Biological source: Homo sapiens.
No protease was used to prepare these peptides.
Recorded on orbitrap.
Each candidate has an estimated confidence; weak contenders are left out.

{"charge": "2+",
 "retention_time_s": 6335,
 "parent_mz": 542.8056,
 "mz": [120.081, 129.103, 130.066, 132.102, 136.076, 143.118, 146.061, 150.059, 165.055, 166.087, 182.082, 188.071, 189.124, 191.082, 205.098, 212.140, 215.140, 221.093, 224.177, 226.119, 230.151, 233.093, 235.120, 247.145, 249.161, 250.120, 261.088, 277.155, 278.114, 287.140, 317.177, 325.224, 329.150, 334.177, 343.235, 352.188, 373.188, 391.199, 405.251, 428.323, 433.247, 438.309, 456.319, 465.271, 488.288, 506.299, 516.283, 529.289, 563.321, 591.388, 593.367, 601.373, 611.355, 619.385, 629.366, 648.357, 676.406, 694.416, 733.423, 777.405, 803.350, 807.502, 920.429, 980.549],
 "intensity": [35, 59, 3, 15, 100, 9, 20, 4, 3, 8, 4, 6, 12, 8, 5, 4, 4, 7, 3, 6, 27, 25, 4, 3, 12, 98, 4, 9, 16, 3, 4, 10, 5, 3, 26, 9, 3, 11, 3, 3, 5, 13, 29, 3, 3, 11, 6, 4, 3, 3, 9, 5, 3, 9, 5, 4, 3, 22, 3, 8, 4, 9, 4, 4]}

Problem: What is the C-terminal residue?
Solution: Leucine or isoleucine, L/I.

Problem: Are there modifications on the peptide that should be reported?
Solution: No reportable modification.

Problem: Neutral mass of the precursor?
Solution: From (m/z − 1.00728) × 2 we get 1083.597 Da.

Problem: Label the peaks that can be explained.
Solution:
| m/z | ion |
|---|---|
| 132.102 | y1 +L |
| 189.124 | y2 +G |
| 352.188 | y3 +Y |
| 465.271 | y4 +I |
| 593.367 | y5 +K |
| 694.416 | y6 +T |
| 807.502 | y7 +L |
| 278.114 | b2 +NY |
| 391.199 | b3 +L |
| 733.423 | b6 +TKI |
| 334.177 | y3-H2O |
| 676.406 | y6-H2O |
| 261.088 | b2-NH3 |
| 373.188 | b3-H2O |
| 250.120 | a2 |
| 212.140 | TK-H2O internal |
| 215.140 | LT internal |
| 221.093 | YG internal |
| 230.151 | TK internal |
| 249.161 | YL-CO internal |
| 277.155 | YL internal |
| 325.224 | LTK-H2O internal |
| 343.235 | LTK internal |
| 405.251 | KIY internal |
| 456.319 | LTKI internal |
| 506.299 | YLTK internal |
| 136.076 | Imm-Y |

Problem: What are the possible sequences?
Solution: NYLTKIYGL - 99%